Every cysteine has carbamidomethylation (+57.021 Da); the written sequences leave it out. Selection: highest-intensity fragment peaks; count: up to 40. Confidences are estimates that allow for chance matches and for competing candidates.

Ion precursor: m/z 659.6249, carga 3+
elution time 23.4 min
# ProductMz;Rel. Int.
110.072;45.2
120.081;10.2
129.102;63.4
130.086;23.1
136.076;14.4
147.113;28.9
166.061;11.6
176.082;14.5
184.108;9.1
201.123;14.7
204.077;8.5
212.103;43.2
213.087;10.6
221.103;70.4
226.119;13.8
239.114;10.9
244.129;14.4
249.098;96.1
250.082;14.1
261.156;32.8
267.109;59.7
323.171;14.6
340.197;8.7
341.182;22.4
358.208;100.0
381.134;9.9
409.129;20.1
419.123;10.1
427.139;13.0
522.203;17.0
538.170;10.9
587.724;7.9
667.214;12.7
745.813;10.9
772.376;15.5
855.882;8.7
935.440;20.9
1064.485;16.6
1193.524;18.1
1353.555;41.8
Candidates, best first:
1) EHCEEYGRMLQADPNK - 0.90
Modifications: only the fixed ones
Theoretical neutral mass: 1975.8516 Da
Explained intensity: 69%
Bond coverage: 5 of 15
From protein: RNA-splicing ligase RtcB homolog (Rtcb, Q99LF4)
Protein positions: 191-206
Observed mass: 1975.853 Da
Stretches of unproven order: E1-H2, E4-D13
Interpreted peaks:
m/z 110.072: immonium H
m/z 129.102: y1-H2O
m/z 130.086: y1-NH3
m/z 136.076: immonium Y
m/z 147.113: y1
m/z 184.108: internal PN-CO
m/z 212.103: internal PN
m/z 213.087: internal DP
m/z 239.114: a2
m/z 244.129: y2-NH3
m/z 249.098: b2-H2O
m/z 261.156: y2
m/z 267.109: b2
m/z 340.197: y3-H2O
m/z 341.182: y3-NH3
m/z 358.208: y3
m/z 409.129: b3-H2O
m/z 419.123: internal CEE
m/z 427.139: b3
m/z 522.203: b8-H2O²⁺
m/z 538.170: b4-H2O
m/z 587.724: b9-H2O²⁺
m/z 667.214: b5-H2O
m/z 855.882: y14²⁺

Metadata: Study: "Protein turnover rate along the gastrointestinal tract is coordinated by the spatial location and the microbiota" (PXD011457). The analysed material came from Mus musculus. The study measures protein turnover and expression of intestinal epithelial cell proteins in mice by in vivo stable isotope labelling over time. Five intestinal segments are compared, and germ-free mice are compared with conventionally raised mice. Sample details: fraction: SAX fraction pH 3. The proteins had been digested by trypsin. The peptide ions were fragmented by HCD.